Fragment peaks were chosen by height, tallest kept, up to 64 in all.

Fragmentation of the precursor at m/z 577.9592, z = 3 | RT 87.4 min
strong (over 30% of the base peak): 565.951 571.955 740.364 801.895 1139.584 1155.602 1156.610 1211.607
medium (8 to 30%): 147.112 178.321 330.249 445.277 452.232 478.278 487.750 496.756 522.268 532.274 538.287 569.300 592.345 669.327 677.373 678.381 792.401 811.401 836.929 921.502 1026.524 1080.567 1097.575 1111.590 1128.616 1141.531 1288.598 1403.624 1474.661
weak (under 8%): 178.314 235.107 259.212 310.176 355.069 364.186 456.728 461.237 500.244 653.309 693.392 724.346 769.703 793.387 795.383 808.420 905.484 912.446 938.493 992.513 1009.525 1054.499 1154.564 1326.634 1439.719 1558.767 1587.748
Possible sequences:
#1 KLADFSASTAAMDLYK, probability 99%
Precursor error: +0.5 ppm
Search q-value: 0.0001
Fragment ions:
| m/z | ion |
|---|---|
| 147.11 | y_1 |
| 235.11 | internal FS |
| 259.21 | c_2 |
| 310.18 | y_2 |
| 330.25 | c_3 |
| 445.28 | c_4 |
| 452.23 | b_9-H2O++ |
| 456.73 | y_8++ |
| 461.24 | b_9++ |
| 487.75 | b_10-H2O++ |
| 496.76 | b_10++ |
| 500.24 | y_9++ |
| 522.27 | z_4 |
| 532.27 | b_11++ |
| 538.29 | y_4 |
| 571.96 | parent-H2O+++ |
| 592.35 | c_5 |
| 653.31 | z_5 |
| 669.33 | y_5 |
| 724.35 | z_6 |
| 740.36 | y_6 |
| 793.39 | b_15++ |
| 795.38 | z_7 |
| 801.90 | c_15++ |
| 811.40 | y_7 |
| 912.45 | y_8 |
| 938.49 | c_9 |
| 992.51 | b_10 |
| 1009.53 | c_10 |
| 1054.50 | z_10 |
| 1080.57 | c_11 |
| 1141.53 | z_11 |
| 1211.61 | c_12 |
| 1288.60 | z_12 |
| 1326.63 | c_13 |
| 1403.62 | z_13 |
| 1439.72 | c_14 |
| 1474.66 | z_14 |
| 1587.75 | z_15 |

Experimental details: Immunoprecipitation with anti-THP+EHP antibody; urea denaturation, TCEP reduction, chloroacetamide alkylation, PNGase F deglycosylation, trypsin/LysC or chymotrypsin digestion, C18 cleanup; Orbitrap Fusion Lumos (CID or EThcD) or Exploris 480 with FAIMS. The sample: organism: Homo sapiens; method: Orbitrap Fusion Lumos, trypsin digest, EThcD. Enzymatic digestion was performed using trypsin. Fragmentation by EThcD.